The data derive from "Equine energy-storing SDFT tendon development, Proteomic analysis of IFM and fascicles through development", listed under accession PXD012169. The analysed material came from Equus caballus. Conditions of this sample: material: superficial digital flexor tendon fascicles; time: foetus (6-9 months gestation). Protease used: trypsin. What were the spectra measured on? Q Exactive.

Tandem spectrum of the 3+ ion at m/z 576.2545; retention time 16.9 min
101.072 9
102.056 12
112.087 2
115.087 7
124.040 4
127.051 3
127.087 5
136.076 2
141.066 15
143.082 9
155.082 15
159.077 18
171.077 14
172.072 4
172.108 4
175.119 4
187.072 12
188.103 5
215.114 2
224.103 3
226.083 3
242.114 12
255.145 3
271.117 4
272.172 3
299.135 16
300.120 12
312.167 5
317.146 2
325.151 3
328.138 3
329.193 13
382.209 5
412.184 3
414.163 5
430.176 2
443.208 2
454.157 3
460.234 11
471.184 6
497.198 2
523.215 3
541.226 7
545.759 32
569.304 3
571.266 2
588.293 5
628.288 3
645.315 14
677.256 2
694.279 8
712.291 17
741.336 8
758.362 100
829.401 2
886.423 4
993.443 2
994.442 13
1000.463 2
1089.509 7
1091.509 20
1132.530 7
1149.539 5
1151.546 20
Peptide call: GEP(ox)GSPGENGAP(ox)GQMGPR
Match confidence: fair
Close rivals: GEPGSP(ox)GENGAP(ox)GQMGPR, speculative
The fragments leave the site open.
What each peak is (top candidate): 758.362 (y7); 159.077 (a2); 299.135 (internal P(ox)GQ); 155.082 (internal PG); 645.315 (y6); 171.077 (internal P(ox)G); 329.193 (y3); 187.072 (b2); 300.120 (b3); 242.114 (internal GSP); 102.056 (E immonium); 460.234 (y4); 143.082 (internal P(ox)G-28); 101.072 (Q immonium); 741.336 (y7-17); 541.226 (b6); 588.293 (y5); 312.167 (y3-17); 127.087 (internal PG-28); 172.072 (internal NG); 886.423 (y9); 175.119 (y1); 272.172 (y2); 255.145 (y2-17); 412.184 (internal P(ox)GSPG); 224.103 (internal GSP-18); 628.288 (y6-17); 523.215 (b6-18); 829.401 (y8); 1000.463 (y10); 443.208 (y4-17); 571.266 (y5-17); 112.087 (R-17 immonium); 430.176 (internal P(ox)GQM)